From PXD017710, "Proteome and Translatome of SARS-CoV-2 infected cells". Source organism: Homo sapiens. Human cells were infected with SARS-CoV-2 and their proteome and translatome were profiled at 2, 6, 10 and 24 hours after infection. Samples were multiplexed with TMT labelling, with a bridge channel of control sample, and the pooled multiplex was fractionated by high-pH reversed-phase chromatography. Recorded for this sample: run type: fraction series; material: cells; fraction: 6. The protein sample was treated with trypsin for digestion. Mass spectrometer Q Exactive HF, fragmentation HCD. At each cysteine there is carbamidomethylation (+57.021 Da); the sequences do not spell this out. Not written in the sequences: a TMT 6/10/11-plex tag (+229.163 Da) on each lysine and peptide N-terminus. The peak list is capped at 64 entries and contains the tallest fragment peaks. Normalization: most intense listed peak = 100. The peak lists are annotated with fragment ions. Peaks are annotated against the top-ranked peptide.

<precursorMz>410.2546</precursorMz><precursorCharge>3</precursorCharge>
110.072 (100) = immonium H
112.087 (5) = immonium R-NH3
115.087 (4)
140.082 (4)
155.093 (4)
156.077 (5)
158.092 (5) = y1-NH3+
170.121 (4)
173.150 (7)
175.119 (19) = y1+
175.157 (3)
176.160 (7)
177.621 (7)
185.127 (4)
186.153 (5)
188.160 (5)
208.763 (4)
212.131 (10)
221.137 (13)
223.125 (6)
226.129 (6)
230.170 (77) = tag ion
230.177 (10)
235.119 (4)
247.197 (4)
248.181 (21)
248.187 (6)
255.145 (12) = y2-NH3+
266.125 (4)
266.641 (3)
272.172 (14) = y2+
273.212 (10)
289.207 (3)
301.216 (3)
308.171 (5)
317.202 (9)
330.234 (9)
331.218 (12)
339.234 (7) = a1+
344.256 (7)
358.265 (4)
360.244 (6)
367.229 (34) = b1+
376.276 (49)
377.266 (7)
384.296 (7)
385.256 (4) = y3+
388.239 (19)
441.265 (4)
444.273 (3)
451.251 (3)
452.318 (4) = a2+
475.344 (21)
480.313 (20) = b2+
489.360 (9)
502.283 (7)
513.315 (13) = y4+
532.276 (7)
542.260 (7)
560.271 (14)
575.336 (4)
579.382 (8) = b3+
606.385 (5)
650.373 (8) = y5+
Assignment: HLVHQIPR 99%
Monoisotopic mass: 1227.7403 Da
Mass error: +1.3 ppm
Explained intensity: 46%
Backbone bonds with an ion: 7 of 7
Protein's organism: Homo sapiens
Neutral mass: 1227.742 Da
Order not fixed by the main ion series: none